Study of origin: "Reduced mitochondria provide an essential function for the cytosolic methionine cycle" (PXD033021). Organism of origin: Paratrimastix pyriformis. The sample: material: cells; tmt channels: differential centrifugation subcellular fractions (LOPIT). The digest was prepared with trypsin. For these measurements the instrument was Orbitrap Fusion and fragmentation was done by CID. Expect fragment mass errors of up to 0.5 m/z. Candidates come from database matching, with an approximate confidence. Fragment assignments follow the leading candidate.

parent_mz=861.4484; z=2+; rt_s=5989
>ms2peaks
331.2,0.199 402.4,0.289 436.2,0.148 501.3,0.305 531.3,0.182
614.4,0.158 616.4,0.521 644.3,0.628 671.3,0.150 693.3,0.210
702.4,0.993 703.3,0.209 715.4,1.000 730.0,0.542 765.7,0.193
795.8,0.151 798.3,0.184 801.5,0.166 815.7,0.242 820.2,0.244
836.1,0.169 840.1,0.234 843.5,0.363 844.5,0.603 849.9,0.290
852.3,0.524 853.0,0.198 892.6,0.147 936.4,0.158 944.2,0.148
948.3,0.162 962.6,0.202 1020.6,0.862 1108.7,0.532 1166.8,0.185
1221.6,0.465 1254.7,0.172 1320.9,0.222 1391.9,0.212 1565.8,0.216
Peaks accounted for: y6 (702.4), y9 (1108.7), y10 (1221.6), y11 (1320.9), y12 (1391.9), b1 (331.2), b2 (402.4), b3 (501.3), b4 (614.4), b7 (1020.6), precursor-H2O++ (852.3), y6 isotope (703.3)
Peptide candidates:
1) [TMT6plex]-TAVLC[Carbamidomethyl]MDSLAQQR [99%]
Modifications: a TMT 6/10/11-plex tag on the N-terminus and carbamidomethylation on C5 | Elemental formula: C68[13C]4H125N20[15N]O23S2 | Calculated monoisotopic mass: 1720.8803 Da | Precursor error: +1.1 ppm | Explained intensity: 39% | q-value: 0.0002 | Protein's organism: Paratrimastix pyriformis | Stretches of unproven order: C5-D7, S8-R13